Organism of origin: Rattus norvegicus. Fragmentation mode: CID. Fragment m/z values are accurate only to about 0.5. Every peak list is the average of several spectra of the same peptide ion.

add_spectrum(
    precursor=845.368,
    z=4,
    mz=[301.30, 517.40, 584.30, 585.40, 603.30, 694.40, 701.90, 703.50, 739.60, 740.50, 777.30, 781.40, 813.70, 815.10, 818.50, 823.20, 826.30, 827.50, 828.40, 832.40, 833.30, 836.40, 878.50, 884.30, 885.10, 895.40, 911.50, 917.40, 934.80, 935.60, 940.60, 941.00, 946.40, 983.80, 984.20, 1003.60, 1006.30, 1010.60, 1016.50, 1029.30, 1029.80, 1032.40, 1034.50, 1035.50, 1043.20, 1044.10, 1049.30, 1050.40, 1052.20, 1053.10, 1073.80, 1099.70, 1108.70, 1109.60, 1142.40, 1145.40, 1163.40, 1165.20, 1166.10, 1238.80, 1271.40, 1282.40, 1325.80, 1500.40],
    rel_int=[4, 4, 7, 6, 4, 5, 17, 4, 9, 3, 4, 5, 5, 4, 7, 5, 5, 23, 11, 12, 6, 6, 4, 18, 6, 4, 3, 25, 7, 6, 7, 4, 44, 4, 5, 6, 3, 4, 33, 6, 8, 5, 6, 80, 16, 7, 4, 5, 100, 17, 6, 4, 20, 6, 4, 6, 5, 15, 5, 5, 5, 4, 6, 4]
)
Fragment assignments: y6 at 694.40 | y18 3+ at 701.90 | y19 3+ at 739.60 | y7 at 781.40 | y23 3+ at 884.30 | y8 at 895.40 | y24 3+ at 917.40 | y16 2+ at 934.80 | y25 3+ at 946.40 | y17 2+ at 1003.60 | y27 3+ at 1016.50 | b10-H2O at 1032.40 | y28 3+ at 1035.50 | y18-H2O 2+ or b28-H2O 3+ at 1043.20 | b10 at 1050.40 | y18 2+ at 1052.20 | y19 2+ at 1108.70 | y10 at 1142.40 | b11 at 1163.40 | y20 2+ at 1165.20 | y21 2+ at 1238.80 | y11 at 1271.40 | y23 2+ at 1325.80
Call: C[+57.0215]DGPLSVSSFILPHRPDNDESC[+57.0215]NSSEDESK
Probability: 0.99
Calculated monoisotopic mass: 3377.4412 Da | Intensity explained: 64% | Protein match: Autotaxin (Enpp2, Q64610) | Residues: 809-838 | Taxon: Rattus norvegicus | Order not shown by the fragments: C1-D2, P4-L5, R15-D19, S21-C22, S25-K30